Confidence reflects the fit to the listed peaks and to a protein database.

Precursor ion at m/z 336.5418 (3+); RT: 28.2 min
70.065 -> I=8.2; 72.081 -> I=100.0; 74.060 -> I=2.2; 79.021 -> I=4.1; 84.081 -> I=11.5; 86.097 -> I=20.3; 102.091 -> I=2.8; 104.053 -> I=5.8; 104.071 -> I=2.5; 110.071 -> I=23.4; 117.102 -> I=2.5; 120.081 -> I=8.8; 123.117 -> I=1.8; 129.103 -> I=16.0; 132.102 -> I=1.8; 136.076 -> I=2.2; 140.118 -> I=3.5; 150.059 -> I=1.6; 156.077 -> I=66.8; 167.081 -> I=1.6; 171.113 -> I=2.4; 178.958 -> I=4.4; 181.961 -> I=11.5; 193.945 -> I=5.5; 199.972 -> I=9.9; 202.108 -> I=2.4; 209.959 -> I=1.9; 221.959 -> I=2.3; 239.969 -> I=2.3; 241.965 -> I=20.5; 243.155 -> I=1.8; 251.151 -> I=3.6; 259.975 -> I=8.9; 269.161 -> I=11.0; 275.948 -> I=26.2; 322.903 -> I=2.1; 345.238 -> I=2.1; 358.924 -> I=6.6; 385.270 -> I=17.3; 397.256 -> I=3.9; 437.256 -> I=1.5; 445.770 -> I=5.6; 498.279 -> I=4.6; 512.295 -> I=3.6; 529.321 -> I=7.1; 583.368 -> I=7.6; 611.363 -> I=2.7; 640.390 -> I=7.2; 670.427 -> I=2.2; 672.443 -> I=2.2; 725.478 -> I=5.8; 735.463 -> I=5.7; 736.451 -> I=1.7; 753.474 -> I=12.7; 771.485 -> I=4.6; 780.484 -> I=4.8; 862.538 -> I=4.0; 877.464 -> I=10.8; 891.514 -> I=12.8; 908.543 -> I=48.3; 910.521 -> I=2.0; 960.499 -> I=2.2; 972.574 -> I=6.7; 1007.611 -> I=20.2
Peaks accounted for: 132.102 (y1), 269.161 (y2), 397.256 (y3), 780.484 (y6), 908.543 (y7), 498.279 (b4), 611.363 (b5), 251.151 (y2-H2O), 891.514 (y7-NH3), 583.368 (a5), 1007.611 (prec), 512.295 (internal-QRNL), 72.081 (imm. V), 84.081 (imm. K-NH3), 86.097 (imm. L/I), 110.071 (imm. H)
Potential peptides:
- VQRNLKHI | high, 85%
PTMs: none | Calculated monoisotopic mass: 1006.6036 Da | Error: -0.0 ppm | Explained intensity: 45% | Bond coverage: 6 of 7 | Neutral mass: 1006.604 Da | Order taken from the database: R3-N4

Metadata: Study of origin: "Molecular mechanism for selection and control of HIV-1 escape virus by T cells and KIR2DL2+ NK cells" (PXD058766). Organisms in this study: Homo sapiens and Human immunodeficiency virus 1. The sample: strain: CD4.221-C*12:02; material: B lymphoblastoid cells; treatment: HIV-1 NL4-3 PolV472A infection; genotype: virus Pol V472A mutant; time: 3 days post infection; extract: HLA class I peptides (W6/32 immunoprecipitation); fraction: even fraction pool. No protease step here; the peptides were measured undigested. Instrument: Q Exactive HF.